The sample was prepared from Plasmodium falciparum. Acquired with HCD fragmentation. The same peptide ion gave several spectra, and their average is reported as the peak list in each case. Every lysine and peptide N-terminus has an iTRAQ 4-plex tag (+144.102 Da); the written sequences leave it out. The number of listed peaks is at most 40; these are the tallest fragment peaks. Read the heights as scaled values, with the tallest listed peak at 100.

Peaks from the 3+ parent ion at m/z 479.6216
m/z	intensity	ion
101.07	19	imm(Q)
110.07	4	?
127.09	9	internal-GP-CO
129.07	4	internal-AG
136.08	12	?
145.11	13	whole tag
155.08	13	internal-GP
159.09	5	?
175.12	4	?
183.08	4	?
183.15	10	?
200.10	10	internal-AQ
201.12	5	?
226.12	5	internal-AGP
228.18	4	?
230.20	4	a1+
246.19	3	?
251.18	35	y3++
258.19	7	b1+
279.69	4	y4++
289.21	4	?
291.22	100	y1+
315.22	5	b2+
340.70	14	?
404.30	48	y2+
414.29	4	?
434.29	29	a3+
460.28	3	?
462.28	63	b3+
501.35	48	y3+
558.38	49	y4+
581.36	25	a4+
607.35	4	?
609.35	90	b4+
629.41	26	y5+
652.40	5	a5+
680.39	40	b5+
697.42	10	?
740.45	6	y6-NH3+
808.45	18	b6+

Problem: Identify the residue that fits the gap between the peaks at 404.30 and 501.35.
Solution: The separation is 97.05, consistent with proline (P) at residue mass 97.05.

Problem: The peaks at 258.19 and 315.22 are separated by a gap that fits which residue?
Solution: Difference 57.03, in line with glycine (G) (residue mass 57.02).

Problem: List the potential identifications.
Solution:
1) LGFFAQAGPLK (prob. 99%)